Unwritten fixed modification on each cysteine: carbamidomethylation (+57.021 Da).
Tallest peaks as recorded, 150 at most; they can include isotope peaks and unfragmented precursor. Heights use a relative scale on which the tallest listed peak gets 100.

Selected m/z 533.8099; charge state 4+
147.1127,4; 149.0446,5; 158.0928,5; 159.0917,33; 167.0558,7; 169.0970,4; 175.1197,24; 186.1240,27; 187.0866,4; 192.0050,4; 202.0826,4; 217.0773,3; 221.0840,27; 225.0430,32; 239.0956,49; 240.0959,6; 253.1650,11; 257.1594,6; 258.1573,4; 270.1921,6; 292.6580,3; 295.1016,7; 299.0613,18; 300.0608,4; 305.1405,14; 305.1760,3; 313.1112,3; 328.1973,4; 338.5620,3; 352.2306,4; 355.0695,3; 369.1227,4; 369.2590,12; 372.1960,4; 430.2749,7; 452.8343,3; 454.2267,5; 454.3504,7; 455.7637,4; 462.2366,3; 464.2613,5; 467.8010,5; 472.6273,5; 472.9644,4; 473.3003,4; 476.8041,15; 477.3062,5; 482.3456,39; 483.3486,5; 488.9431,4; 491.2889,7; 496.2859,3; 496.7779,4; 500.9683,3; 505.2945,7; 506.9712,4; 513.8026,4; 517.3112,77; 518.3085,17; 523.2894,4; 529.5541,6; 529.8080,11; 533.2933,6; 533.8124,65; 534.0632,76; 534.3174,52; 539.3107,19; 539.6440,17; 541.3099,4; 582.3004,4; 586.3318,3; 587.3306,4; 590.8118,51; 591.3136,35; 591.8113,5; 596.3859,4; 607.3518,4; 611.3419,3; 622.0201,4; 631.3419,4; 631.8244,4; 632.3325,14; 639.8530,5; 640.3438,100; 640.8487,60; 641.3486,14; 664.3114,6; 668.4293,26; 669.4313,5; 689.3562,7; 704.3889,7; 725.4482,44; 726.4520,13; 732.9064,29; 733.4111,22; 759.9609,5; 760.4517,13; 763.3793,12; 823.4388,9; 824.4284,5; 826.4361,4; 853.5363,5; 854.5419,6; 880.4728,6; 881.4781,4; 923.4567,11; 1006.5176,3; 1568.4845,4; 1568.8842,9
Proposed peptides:
#1 IRVIWGKVTRPHGN[+0.9840]SGVVR (near certain, 99%)
Modifications: deamidation on N14; Calculated monoisotopic mass: 2131.2127 Da; Mass error: -1.0 ppm; Explained intensity: 72%; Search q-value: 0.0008
Identified fragments:
- 640.34: y12++
- 517.31: y5
- 534.06: precursor++++ M+1
- 533.81: precursor++++
- 640.85: y12++ M+1
- 534.32: precursor++++ M+2
- 590.81: y11++
- 725.45: b6
- 482.35: b4
- 591.31: y11++ M+1
- 159.09: Imm-W
- 732.91: y14++
- 186.12: internal GK
- 668.43: b5
- 175.12: y1
- 733.41: y14++ M+1
- 539.31: b14+++
- 539.64: b14+++ M+1
- 476.80: b8++
- 641.35: y12++ M+2
- 632.33: y6
- 726.45: b6 M+1
- 369.26: b3
- 923.46: y9
- 253.17: b2-NH3
- 529.81: precursor-NH3++++ M+1
- 704.39: y13++
- 454.35: a4
- 689.36: y7
- 430.27: y4
- 270.19: b2
- 880.47: b16++
- 257.16: y2-NH3
- 529.55: precursor-NH3++++
- 854.54: b7 M+1
- 853.54: b7
- 467.80: b8-H2O++
- 483.35: b4 M+1
- 669.43: b5 M+1
- 158.09: y1-NH3
- 591.81: y11++ M+2
- 477.31: b8++ M+1
- 596.39: b10-H2O++
- 631.34: y12-H2O++
- 352.23: b3-NH3
- 631.82: y12-NH3++
- 587.33: b16+++
- 582.30: y11-NH3++
- 488.94: y14+++
- 258.16: internal TR
- 462.24: y9++
- 500.97: b13+++

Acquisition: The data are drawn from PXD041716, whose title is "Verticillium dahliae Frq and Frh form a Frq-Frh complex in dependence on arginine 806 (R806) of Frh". The sample was taken from Verticillium dahliae JR2. Recorded for this sample: strain: JR2; material: mycelium; medium: simulated xylem medium (liquid); time: 2 days. Proteolytic enzyme: trypsin. The instrument was Q Exactive HF, and the fragmentation method was HCD.